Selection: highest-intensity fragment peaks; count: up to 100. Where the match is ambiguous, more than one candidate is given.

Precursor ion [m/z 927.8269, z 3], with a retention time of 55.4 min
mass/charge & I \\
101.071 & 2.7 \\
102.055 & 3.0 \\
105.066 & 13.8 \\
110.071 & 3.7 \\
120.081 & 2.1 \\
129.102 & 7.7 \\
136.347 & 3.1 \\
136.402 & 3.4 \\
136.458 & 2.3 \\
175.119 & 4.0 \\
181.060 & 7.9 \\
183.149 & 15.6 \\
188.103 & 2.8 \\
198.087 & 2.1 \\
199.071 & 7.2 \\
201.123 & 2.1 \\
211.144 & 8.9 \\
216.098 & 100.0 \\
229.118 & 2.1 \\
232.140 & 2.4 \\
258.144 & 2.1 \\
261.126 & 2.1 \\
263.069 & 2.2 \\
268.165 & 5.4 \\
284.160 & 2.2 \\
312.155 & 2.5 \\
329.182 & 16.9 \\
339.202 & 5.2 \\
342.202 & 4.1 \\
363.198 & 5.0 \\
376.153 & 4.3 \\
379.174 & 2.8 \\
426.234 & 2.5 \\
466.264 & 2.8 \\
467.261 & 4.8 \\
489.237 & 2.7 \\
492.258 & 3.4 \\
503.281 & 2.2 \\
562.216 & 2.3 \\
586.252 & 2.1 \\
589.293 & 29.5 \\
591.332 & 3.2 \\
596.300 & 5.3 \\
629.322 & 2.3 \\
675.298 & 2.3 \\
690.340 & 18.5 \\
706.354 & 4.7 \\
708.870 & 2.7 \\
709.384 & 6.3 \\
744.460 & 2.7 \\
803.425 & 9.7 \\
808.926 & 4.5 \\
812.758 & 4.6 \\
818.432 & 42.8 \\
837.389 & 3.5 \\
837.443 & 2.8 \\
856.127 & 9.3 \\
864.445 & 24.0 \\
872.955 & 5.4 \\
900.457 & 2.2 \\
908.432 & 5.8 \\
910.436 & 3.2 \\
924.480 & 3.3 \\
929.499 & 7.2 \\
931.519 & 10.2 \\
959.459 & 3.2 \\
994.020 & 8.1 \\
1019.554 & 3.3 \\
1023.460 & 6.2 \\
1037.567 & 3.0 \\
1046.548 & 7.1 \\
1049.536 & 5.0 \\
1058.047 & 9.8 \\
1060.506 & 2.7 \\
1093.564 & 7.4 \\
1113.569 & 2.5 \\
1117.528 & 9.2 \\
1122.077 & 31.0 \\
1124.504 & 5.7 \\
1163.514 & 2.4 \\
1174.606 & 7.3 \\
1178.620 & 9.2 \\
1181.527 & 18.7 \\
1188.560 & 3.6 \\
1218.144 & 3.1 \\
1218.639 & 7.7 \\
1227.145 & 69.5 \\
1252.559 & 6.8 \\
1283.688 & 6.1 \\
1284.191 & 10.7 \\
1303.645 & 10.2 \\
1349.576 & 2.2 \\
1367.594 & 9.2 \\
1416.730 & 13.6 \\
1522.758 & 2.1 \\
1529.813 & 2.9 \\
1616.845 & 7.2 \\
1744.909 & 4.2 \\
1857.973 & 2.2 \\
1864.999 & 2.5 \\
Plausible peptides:
  SQLPLGAQELQSILEQDKLTPESTR (99%)
Mods: none; Calculated mass: 2780.4556 Da; Error: +1.2 ppm; Matched intensity: 75%; Backbone bonds with an ion: 21 of 24; Source protein: Titin (TTN, Q8WZ42); Species: Homo sapiens; Observed mass: 2780.459 Da; Cleavage: one end was not made by the enzyme; Stretches of unproven order: S1-Q2, P21-E22, S23-T24
Peak identities: immonium Q (101.071), immonium E (102.055), y1 (175.119), int(LP-CO) (183.149), a2 (188.103), b2-H2O (198.087), b2-NH3 (199.071), int(SI) (201.123), int(LP) (211.144), b2 (216.098), int(PLG) (268.165), b3-NH3 (312.155), b3 (329.182), int(QLP) (339.202), y3 (363.198), b4 (426.234), y8 2+ (466.264), int(PLGAQ) (467.261), y5 (589.293), int(PLGAQE) (596.300), y6 (690.340), y12 2+ (708.870), y7 (803.425), y14 2+ (808.926), y22 3+ (818.432), y23 3+ (856.127), y15-NH3 2+ (864.445), y15 2+ (872.955), b9 (924.480), y16 2+ (929.499), y8 (931.519), y17 2+ (994.020), b10-H2O (1019.554), b10 (1037.567), y9 (1046.548), y18-NH3 2+ (1049.536), y18 2+ (1058.047), y19 2+ (1093.564), y20-NH3 2+ (1113.569), y20 2+ (1122.077), y10 (1174.606), y21 2+ (1178.620), y22-H2O 2+ (1218.144), y22-NH3 2+ (1218.639), y22 2+ (1227.145), y23 2+ (1283.688), y23 2+ 13C (1284.191), y11 (1303.645), y12 (1416.730), y13 (1529.813), y14 (1616.845), y15 (1744.909), y16 (1857.973)

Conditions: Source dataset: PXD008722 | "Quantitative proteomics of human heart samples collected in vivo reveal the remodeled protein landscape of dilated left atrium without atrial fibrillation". The sample under study is from Homo sapiens. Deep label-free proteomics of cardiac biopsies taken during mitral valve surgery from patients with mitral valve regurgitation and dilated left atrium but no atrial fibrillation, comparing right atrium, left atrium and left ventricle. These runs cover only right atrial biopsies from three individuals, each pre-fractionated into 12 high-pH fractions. Conditions of this sample: material: right atrium biopsy; clinical group: mitral valve regurgitation; fraction: 12. The digestion used trypsin. Recorded with HCD fragmentation (instrument: Q Exactive).